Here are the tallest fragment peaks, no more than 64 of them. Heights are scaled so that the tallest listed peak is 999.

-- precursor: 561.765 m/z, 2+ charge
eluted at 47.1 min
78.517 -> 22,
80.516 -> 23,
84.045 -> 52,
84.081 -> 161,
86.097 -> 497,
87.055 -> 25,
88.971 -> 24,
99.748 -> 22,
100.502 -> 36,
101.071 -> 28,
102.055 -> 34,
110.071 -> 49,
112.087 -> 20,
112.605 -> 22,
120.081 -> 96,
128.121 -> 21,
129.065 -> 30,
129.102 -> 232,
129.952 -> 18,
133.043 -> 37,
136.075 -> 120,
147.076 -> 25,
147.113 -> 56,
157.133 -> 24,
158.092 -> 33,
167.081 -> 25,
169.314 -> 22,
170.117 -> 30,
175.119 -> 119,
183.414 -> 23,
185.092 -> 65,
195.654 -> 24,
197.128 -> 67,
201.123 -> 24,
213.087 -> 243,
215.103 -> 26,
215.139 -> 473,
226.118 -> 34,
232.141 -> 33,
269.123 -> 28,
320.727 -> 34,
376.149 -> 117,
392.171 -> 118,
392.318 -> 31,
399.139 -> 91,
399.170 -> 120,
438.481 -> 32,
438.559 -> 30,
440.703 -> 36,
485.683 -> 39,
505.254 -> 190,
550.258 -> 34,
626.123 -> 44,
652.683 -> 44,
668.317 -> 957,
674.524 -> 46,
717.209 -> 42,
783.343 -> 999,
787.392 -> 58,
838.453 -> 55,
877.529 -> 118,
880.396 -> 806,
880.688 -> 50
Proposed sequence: EIPDYLC[+57.0215]GR (confidence 0.99)
PTMs: carbamidomethylation on C7
Elemental formula: C48H75N13O16S
Calculated monoisotopic mass: 1121.5175 Da
Bond coverage: 7 of 8
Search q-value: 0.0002
Precursor neutral mass: 1121.515 Da
Order not shown by the fragments: E1-I2
Peak identities: 84.045 -> imm(E-18) | 86.097 -> imm(L/I) | 102.055 -> a1 | 112.087 -> imm(R-17) | 133.043 -> imm(C(cam)) | 136.075 -> imm(Y) | 158.092 -> y1-17 | 175.119 -> y1 | 185.092 -> internal PD-28 | 213.087 -> internal PD | 215.139 -> a2 | 232.141 -> y2 | 376.149 -> internal PDY | 392.171 -> y3 | 440.703 -> y7^2+ | 505.254 -> y4 | 668.317 -> y5 | 783.343 -> y6 | 880.396 -> y7

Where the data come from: Source species: Schistosoma mansoni. Experimental condition: material: esophageal fragment of adult worm; time: adult, 45 days after mouse infection. The proteins were cleaved with trypsin. What were the spectra measured on? Q Exactive HF.